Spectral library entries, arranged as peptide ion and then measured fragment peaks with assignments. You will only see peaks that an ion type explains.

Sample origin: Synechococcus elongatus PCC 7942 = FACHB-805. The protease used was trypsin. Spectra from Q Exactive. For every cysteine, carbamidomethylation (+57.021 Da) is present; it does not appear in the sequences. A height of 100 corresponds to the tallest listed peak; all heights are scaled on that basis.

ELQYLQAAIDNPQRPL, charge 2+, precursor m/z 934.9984
353.18 / 100.0 b3-H2O+
101.07 / 99.8 Q immonium
724.41 / 89.9 y6+
371.19 / 67.0 b3+
1094.59 / 66.5 y10+
1222.65 / 61.7 y11+
1023.56 / 55.6 y9+
610.37 / 52.4 y5+
225.12 / 45.4 b2-H2O+
215.14 / 42.6 a2+
839.44 / 31.9 y7+
516.24 / 31.4 b4-H2O+
242.15 / 31.1 int LQ
952.52 / 31.0 y8+
1335.74 / 30.6 y12+
136.08 / 28.5 Y immonium
243.13 / 25.1 b2+
534.26 / 24.1 b4+
229.15 / 23.1 y2+
405.21 / 22.3 int LQY
1205.63 / 21.0 y11-NH3+
1498.80 / 20.4 y13+
382.22 / 19.2 int PQR
292.13 / 15.4 int QY
385.26 / 13.7 y3+
264.13 / 13.3 int QY-CO
496.26 / 12.5 int NPQR
277.15 / 10.9 int YL
249.16 / 10.7 int YL-CO
226.12 / 9.8 int PQ
629.33 / 9.1 b5-H2O+
1204.63 / 9.1 y11-H2O+
200.10 / 8.6 int QA
593.34 / 6.8 y5-NH3+
211.14 / 4.6 y2-H2O+
Certainty: secure, 99%